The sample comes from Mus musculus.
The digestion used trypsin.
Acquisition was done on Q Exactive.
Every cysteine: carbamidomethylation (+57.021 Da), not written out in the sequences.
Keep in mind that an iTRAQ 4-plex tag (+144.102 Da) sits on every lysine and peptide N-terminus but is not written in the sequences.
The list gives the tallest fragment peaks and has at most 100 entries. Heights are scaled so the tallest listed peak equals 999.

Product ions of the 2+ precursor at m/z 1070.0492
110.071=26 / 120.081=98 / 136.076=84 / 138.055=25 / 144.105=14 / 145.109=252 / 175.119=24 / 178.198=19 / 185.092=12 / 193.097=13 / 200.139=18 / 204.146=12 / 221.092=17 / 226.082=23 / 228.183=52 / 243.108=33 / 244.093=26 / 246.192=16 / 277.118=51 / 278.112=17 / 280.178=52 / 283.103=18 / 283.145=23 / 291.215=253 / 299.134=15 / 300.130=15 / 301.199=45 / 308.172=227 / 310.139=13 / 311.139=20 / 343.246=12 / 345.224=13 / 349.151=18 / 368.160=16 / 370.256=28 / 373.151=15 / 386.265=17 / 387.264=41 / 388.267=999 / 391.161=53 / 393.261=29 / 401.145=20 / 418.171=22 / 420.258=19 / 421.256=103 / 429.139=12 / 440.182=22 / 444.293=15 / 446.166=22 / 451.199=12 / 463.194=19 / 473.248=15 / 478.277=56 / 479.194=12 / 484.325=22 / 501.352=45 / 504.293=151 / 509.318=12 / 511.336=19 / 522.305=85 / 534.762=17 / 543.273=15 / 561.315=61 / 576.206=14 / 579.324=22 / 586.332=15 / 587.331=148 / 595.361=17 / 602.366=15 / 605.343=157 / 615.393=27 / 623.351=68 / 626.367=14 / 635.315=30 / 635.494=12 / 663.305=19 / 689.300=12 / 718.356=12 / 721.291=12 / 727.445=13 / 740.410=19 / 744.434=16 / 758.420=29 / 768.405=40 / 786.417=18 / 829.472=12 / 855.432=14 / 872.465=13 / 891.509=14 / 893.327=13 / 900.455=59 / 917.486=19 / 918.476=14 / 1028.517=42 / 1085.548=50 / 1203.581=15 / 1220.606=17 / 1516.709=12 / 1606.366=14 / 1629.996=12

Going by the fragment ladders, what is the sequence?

Given a precursor m/z of 1070.0492 and a charge of 2+, the neutral mass equals 2138.084 Da.

Take water plus a proton (19.018) as the start and read the y series from the C-terminus:
y1 291.215: +272.197 = K(+144.10)
y2 388.267: +97.052 = P
y3 501.352: +113.085 = L/I
y4 615.393: +114.041 = N
y5 744.434: +129.041 = E
y6 891.509: +147.075 = F
Delta mass, final y ion to intact peptide (MH+): 1247.58 = a gap, not read here

b-ion series, N-terminus onward, starting at 1.007 (a proton):
b1 308.172: +307.165 = Y with the terminal +144.10
b2 421.256: +113.084 = L/I
b3 522.305: +101.049 = T
b4 623.351: +101.046 = T
b5 786.417: +163.066 = Y
b6 900.455: +114.038 = N
b7 1028.517: +128.062 = Q
b8 1085.548: +57.031 = G

Between the cleavages of b 1085.548 and y 891.509, by the precursor mass: 163.04 = Y

The assignment is YLTTYNQGYFENIPK, and calculation gives its mass as 2138.093 Da. The mass differences alone cannot distinguish L from I.

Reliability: 99%
Annotated peaks:
y1	291.215
y2	388.267
y3	501.352
y4	615.393
y5	744.434
y6	891.509
b1	308.172
b2	421.256
b3	522.305
b4	623.351
b5	786.417
b6	900.455
b7	1028.517
b8	1085.548
y2-18	370.256
y3-17	484.325
b3-18	504.293
b4-18	605.343
b5-18	768.405
a1	280.178
a2	393.261
a4	595.361
a5	758.420
a6	872.465
int. GY-28	193.097
int. GY	221.092
int. EN-18	226.082
int. NQ	243.108
int. EN	244.093
int. FE	277.118
int. YN	278.112
int. YF-28	283.145
int. NQG	300.130
int. YF	311.139
int. QGY	349.151
int. GYF	368.160
int. FEN-18	373.151
int. FEN	391.161
int. YFE	440.182
int. YNQG	463.194
Imm-F	120.081
Imm-Y	136.076
whole tag	145.109